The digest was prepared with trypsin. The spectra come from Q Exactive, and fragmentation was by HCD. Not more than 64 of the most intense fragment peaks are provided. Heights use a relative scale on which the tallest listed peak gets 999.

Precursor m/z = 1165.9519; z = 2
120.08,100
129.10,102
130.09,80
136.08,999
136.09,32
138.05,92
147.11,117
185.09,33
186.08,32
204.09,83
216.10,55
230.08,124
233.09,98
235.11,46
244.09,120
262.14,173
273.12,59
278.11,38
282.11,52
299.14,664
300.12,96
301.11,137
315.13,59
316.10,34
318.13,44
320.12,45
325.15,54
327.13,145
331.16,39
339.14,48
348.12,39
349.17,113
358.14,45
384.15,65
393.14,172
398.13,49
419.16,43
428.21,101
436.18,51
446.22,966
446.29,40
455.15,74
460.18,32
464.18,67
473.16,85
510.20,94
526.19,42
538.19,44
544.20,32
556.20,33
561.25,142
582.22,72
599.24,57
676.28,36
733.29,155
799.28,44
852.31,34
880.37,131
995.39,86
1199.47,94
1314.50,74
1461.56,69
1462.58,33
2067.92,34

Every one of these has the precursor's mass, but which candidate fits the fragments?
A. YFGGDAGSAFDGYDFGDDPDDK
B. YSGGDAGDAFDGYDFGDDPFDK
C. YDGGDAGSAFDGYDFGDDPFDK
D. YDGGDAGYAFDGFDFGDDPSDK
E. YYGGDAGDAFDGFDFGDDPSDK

Choose E, YYGGDAGDAFDGFDFGDDPSDK.

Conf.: 99%
Peak labels:
y(1) 147.11
y(2) 262.14
y(3) 349.17
y(4) 446.22
y(5) 561.25
y(6) 676.28
y(7) 733.29
y(8) 880.37
y(9) 995.39
y(11) 1199.47
y(12) 1314.50
y(13) 1461.56
b(2) 327.13
b(3) 384.15
b(5) 556.20
b(8) 799.28
y(1)-18 129.10
y(1)-17 130.09
y(3)-18 331.16
y(4)-18 428.21
b(5)-18 538.19
b(9)-18 852.31
a(2) 299.14
internal-PS 185.09
internal-GGD 230.08
internal-GDA 244.09
internal-YGG 278.11
internal-DPS-18 282.11
internal-DPS 300.12
internal-GGDA 301.11
internal-AGDA 315.13
internal-FDG 320.12
internal-YGGD 393.14
immonium F 120.08
immonium Y 136.08